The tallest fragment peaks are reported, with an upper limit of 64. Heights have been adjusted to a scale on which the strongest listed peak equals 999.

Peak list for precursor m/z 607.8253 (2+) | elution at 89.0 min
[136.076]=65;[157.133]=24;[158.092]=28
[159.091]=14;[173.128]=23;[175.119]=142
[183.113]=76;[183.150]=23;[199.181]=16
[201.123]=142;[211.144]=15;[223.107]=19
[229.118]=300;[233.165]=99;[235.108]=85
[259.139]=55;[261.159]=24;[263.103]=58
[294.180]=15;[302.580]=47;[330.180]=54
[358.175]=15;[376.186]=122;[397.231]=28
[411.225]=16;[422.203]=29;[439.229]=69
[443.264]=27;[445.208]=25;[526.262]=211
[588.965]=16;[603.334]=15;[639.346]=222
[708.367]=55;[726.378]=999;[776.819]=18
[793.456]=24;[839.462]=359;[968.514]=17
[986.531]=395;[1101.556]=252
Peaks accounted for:
175.119	y1 +R
439.229	y3 +YT
526.262	y4 +S
639.346	y5 +L
726.378	y6 +S
839.462	y7 +L
986.531	y8 +F
1101.556	y9 +D
229.118	b2 +ID
376.186	b3 +F
158.092	y1-NH3
259.139	y2-NH3
422.203	y3-NH3
708.367	y6-H2O
411.225	y7-H2O(2+)
968.514	y8-H2O
358.175	b3-H2O
201.123	a2
233.165	internal FL-CO
235.108	internal DF-CO
261.159	internal FL
263.103	internal DF
136.076	imm Y
Likeliest peptide: IDFLSLSYTR, 0.99
Modified residues: none
Calculated mass: 1213.6343 Da
Precursor error: +1.4 ppm
Bonds covered: 8 of 9
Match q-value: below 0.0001
Neutral mass: 1213.636 Da
Stretches of unproven order: Y8-T9

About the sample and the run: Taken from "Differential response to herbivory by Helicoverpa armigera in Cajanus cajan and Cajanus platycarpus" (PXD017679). Species of origin: Cajanus cajan. Sample conditions: material: leaf. Proteins were digested with trypsin. Tandem mass spectra were obtained on Q Exactive HF.